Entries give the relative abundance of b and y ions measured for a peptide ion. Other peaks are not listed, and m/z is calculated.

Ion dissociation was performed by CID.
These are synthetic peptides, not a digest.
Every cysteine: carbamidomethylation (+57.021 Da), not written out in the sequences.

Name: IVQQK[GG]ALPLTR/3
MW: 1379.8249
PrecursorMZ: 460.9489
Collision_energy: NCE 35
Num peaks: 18
213.160 2 b(2)
243.655 18 y(4)²⁺
276.167 2 y(2)
300.197 4 y(5)²⁺
341.218 5 b(3)
356.211 2 b(5)²⁺
389.251 3 y(3)
391.730 10 b(6)²⁺
448.272 100 b(7)²⁺
469.277 4 b(4)
486.303 87 y(4)
496.798 1 b(8)²⁺
584.844 5 y(9)²⁺
599.388 5 y(5)
634.378 1 y(10)²⁺
670.425 2 y(6)
782.452 7 b(6)
895.536 5 b(7)

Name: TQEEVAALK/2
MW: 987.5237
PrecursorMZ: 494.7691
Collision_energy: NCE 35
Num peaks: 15
147.113 2 y(1)
230.114 26 b(2)
260.197 4 y(2)
331.234 5 y(3)
359.156 6 b(3)
402.271 11 y(4)
444.245 7 y(8)²⁺
488.199 2 b(4)
501.340 5 y(5)
587.267 3 b(5)
630.382 17 y(6)
658.304 2 b(6)
729.341 5 b(7)
759.425 100 y(7)
842.425 5 b(8)

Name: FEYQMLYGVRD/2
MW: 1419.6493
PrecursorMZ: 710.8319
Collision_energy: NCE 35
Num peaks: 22
277.118 22 b(2)
290.146 48 y(2)
389.214 10 y(3)
427.215 2 y(7)²⁺
440.182 12 b(3)
446.236 82 y(4)
491.245 2 y(8)²⁺
568.240 17 b(4)
572.776 35 y(9)²⁺
609.299 100 y(5)
637.298 58 y(10)²⁺
644.313 98 b(10)²⁺
699.281 23 b(5)
722.383 47 y(6)
812.365 40 b(6)
853.424 49 y(7)
975.428 51 b(7)
981.482 26 y(8)
1032.450 13 b(8)
1131.518 68 b(9)
1144.546 51 y(9)
1273.588 22 y(10)

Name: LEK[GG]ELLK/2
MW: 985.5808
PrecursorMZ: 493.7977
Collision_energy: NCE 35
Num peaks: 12
147.113 6 y(1)
243.134 27 b(2)
260.197 12 y(2)
373.281 16 y(3)
437.256 67 y(6)²⁺
485.272 32 b(3)
502.324 12 y(4)
614.314 6 b(4)
727.398 12 b(5)
744.461 100 y(5)
840.483 33 b(6)
873.504 16 y(6)

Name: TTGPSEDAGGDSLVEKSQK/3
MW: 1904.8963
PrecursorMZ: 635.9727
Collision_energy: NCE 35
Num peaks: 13
203.103 4 b(2)
310.174 4 y(5)²⁺
459.766 2 y(8)²⁺
574.301 2 y(11)²⁺
609.820 5 y(12)²⁺
619.341 4 y(5)
667.333 6 y(13)²⁺
731.855 3 y(14)²⁺
775.371 4 y(15)²⁺
823.897 19 y(16)²⁺
852.408 100 y(17)²⁺
880.403 2 b(18)²⁺
902.932 1 y(18)²⁺

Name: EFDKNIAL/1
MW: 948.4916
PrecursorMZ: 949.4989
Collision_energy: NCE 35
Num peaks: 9
392.145 2 b(3)
430.266 1 y(4)
520.240 13 b(4)
558.361 5 y(5)
634.283 13 b(5)
673.388 6 y(6)
747.367 100 b(6)
818.404 71 b(7)
820.456 1 y(7)

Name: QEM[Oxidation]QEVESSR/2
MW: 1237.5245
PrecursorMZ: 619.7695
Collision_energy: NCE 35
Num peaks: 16
175.119 1 y(1)
258.108 7 b(2)
262.151 7 y(2)
349.183 51 y(3)
405.144 8 b(3)
478.226 100 y(4)
491.219 15 y(8)²⁺
533.202 7 b(4)
555.740 2 y(9)²⁺
577.294 46 y(5)
662.245 2 b(5)
706.337 23 y(6)
761.313 4 b(6)
834.395 23 y(7)
890.356 4 b(7)
981.431 12 y(8)

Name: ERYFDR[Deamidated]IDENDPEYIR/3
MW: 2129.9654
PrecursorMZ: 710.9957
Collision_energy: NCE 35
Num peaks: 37
286.151 2 b(2)
288.203 12 y(2)
339.184 31 y(5)²⁺
396.698 4 y(6)²⁺
434.701 4 b(6)²⁺
451.266 14 y(3)
453.719 4 y(7)²⁺
491.243 14 b(7)²⁺
518.241 7 y(8)²⁺
548.757 14 b(8)²⁺
575.754 16 y(9)²⁺
580.309 8 y(4)
596.283 8 b(4)
613.278 21 b(9)²⁺
632.296 11 y(10)²⁺
670.299 24 b(10)²⁺
677.362 100 y(5)
727.813 19 b(11)²⁺
768.352 2 y(12)²⁺
792.389 32 y(6)
840.860 7 b(13)²⁺
841.886 2 y(13)²⁺
868.395 18 b(6)
906.432 30 y(7)
922.392 15 b(14)²⁺
923.418 7 y(14)²⁺
978.934 21 b(15)²⁺
981.479 26 b(7)
1001.469 1 y(15)²⁺
1035.474 11 y(8)
1096.506 8 b(8)
1150.501 25 y(9)
1225.548 3 b(9)
1263.585 2 y(10)
1339.591 1 b(10)
1420.670 1 y(11)
1454.618 7 b(11)